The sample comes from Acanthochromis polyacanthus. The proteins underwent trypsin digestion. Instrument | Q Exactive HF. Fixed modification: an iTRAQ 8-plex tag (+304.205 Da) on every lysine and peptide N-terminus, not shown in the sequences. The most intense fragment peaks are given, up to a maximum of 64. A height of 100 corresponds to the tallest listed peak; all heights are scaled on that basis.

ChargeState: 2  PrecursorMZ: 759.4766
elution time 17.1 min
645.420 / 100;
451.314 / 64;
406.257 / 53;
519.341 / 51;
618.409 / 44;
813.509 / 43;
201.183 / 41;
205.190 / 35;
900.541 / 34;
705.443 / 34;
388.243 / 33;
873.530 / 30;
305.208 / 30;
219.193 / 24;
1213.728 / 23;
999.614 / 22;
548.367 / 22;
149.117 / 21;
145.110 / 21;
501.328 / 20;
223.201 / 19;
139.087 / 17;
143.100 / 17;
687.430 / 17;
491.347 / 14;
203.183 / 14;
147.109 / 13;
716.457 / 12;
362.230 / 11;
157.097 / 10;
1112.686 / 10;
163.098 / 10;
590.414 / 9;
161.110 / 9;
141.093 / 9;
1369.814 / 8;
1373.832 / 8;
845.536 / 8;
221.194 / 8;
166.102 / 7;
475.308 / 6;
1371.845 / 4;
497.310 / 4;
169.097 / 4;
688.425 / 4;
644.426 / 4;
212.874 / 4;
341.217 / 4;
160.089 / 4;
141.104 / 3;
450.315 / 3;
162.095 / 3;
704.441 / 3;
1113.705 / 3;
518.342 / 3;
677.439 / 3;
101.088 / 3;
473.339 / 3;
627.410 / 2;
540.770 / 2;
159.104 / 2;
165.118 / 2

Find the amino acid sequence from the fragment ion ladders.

Precursor m/z 759.4766 at 2+ works out to 1516.939 Da neutral mass.

Stepping through the y ions from the C-terminus, beginning from water plus a proton (19.018):
y1 451.314: +432.296 = K(+304.21)
y2 548.367: +97.053 = P
y3 645.420: +97.053 = P
y4 716.457: +71.037 = A
y5 813.509: +97.052 = P
y6 900.541: +87.032 = S
y7 999.614: +99.073 = V
y8 1112.686: +113.072 = L/I
Beyond the last y ion, up to the whole peptide (MH+): 405.26 = T with the terminal +304.21

b ions: N-terminus first, starting mass one proton (1.007):
b1 406.257: +405.250 = T with the terminal +304.21
b2 519.341: +113.084 = L/I
b3 618.409: +99.068 = V
b4 705.443: +87.034 = S
b6 873.530: +168.087 = a gap consistent with A + P
Between the last b ion and the whole peptide (MH+ - H2O): 626.41 = a stretch of undetermined residues

TIVSPAPPK, calculated mass 1516.944 Da, is the peptide that was matched. Telling L from I takes more than these masses.

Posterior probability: 0.99
Peak labels: y1+ = 451.314, y2+ = 548.367, y3+ = 645.420, y4+ = 716.457, y5+ = 813.509, y6+ = 900.541, y7+ = 999.614, y8+ = 1112.686, b1+ = 406.257, b2+ = 519.341, b3+ = 618.409, b4+ = 705.443, b6+ = 873.530, y3-H2O+ = 627.410, b2-H2O+ = 501.328, b4-H2O+ = 687.430, a2+ = 491.347, a3+ = 590.414, a6+ = 845.536, PA internal = 169.097, intact tag = 305.208